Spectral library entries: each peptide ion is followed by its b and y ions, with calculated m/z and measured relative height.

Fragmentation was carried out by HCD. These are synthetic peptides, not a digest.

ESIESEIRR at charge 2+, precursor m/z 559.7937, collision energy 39
175.119 999 y1
217.082 444 b2
330.166 140 b3
330.693 391 y5^2
444.304 61 y3
451.756 163 y7^2
495.272 416 y8^2
660.379 66 y5
789.421 134 y6
902.505 42 y7
944.468 79 b8

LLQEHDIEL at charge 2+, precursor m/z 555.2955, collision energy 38
132.102 710 y1
227.175 243 b2
355.234 101 b3
368.685 64 b6^2
378.182 21 y6^2
484.277 72 b4
621.336 119 b5
626.314 168 y5
736.362 999 b6
849.446 164 b7
883.416 46 y7
978.489 90 b8
996.500 37 y8

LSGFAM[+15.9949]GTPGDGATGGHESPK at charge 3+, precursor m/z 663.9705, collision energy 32
147.113 62 y1
201.123 150 b2
244.166 169 y2
258.145 77 b3
299.153 11 y5^2
327.664 40 y6^2
331.198 126 y3
356.175 83 y7^2
405.213 33 b4
406.698 168 y8^2
442.217 39 y9^2
460.240 49 y4
470.728 69 y10^2
476.250 42 b5
556.752 17 y12^2
605.278 999 y13^2
623.286 50 b6
654.321 77 y6
655.802 95 y14^2
680.307 18 b7
684.313 137 y15^2
711.342 298 y7
757.831 70 y16^2
781.355 66 b8
793.349 113 y17^2
812.390 288 y8
883.427 59 y9
895.394 41 y19^2
940.448 127 y10
1055.475 45 y11
1107.478 26 b12
1112.497 61 y12
1209.549 319 y13
1367.619 31 y15

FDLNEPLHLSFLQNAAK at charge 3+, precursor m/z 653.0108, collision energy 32
147.113 233 y1
218.150 152 y2
263.103 999 b2
289.187 102 y3
376.187 120 b3
403.230 135 y4
490.230 30 b4
531.289 118 y5
564.812 300 y10^2
619.272 37 b5
621.354 44 y11^2
644.373 134 y6
669.880 622 y12^2
734.401 93 y13^2
791.423 640 y14^2
829.409 21 b7
847.965 398 y15^2
870.441 56 b15^2
878.473 475 y8
905.478 329 y16^2
991.557 333 y9
1128.616 197 y10
1166.584 41 b10
1241.700 41 y11
1338.753 131 y12

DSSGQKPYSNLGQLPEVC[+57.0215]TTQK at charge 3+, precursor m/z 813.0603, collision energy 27
147.113 45 y1
475.178 84 b5
481.734 326 y8^2
532.736 52 b10^2
538.276 70 y9^2
589.278 75 b11^2
637.297 97 y5
681.818 67 b13^2
736.366 127 y6
738.360 126 b14^2
863.389 85 b8
865.408 81 y7
962.461 999 y8
1064.464 136 b10
1075.545 126 y9
1177.548 66 b11
1234.570 69 b12
1260.625 51 y11
1362.628 73 b13
1475.713 43 b14

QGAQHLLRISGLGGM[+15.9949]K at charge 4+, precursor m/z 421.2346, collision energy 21
147.113 38 y1
176.088 8 y3^2
204.599 212 y4^2
257.124 24 b3
261.141 47 y5^2
261.625 15 b5^2
294.148 21 y2
318.167 10 b6^2
351.170 108 y3
387.566 8 y11^3
408.191 999 y4
433.252 92 y12^3
467.761 38 y9^2
475.938 41 y13^3
499.617 100 y14^3
512.609 26 b15^3
518.624 402 y15^3
521.275 10 y5
522.242 19 b5
524.303 274 y10^2
578.297 26 y6
580.845 230 y11^2
649.374 59 y12^2
694.891 17 b14^2

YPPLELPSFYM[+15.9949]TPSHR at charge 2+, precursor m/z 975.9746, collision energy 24
175.119 53 y1
261.123 308 b2
471.260 73 b4
496.263 55 y4
600.303 185 b5
713.387 722 b6
845.917 430 y14^2
894.443 849 y15^2
1238.562 999 y10
1351.646 205 y11
1690.826 130 y14

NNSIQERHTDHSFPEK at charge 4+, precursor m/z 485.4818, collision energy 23
147.113 76 y1
229.093 131 b2
372.687 24 y6^2
373.208 49 y3
480.725 32 y8^2
504.239 98 y12^3
541.934 229 y13^3
570.945 999 y14^3
598.271 56 b15^3
598.276 56 b10^2
607.309 84 y5
608.959 390 y15^3
691.826 24 y11^2
710.322 25 b12^2
755.855 37 y12^2
812.397 119 y13^2

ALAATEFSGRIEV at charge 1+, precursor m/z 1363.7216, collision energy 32
256.166 359 b3
557.293 301 b6
807.436 999 y7
1004.516 930 b10
1246.643 695 b12

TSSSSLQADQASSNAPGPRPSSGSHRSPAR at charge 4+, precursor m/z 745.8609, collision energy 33
172.108 15 y3^2
175.119 53 y1
189.087 79 b2
276.119 11 b3
343.209 11 y3
363.151 15 b4
434.231 9 y8^2
450.183 30 b5
515.938 34 y15^3
539.617 13 y16^3
563.267 36 b6
569.789 17 y11^2
577.631 21 y17^3
606.642 48 y18^3
635.653 249 y19^3
659.332 340 y20^3
691.326 30 b7
702.018 434 y21^3
740.360 620 y22^3
762.363 19 b8
764.039 999 y23^3
773.403 27 y15^2
806.725 742 y24^3
808.922 13 y16^2
844.420 227 y25^3
865.943 14 y17^2
873.431 189 y26^3
902.441 82 y27^3
909.459 17 y18^2
931.452 84 y28^3
952.975 34 y19^2
988.494 38 y20^2
1052.523 15 y21^2
1110.037 21 y22^2

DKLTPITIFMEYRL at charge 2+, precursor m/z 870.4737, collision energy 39
132.102 106 y1
244.129 466 b2
288.203 82 y2
357.213 358 b3
451.266 389 y3
458.261 225 b4
580.309 51 y4
668.398 24 b6
711.349 95 y5
858.418 292 y6
971.502 174 y7
1072.550 345 y8
1185.634 101 y9
1282.686 999 y10
1383.734 138 y11
1496.818 35 y12

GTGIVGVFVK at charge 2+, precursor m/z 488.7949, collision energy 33
147.113 210 y1
159.076 169 b2
216.098 47 b3
246.181 176 y2
324.708 37 y6^2
329.182 70 b4
393.250 250 y3
492.318 88 y4
549.340 757 y5
648.408 999 y6
761.492 81 y7
818.513 413 y8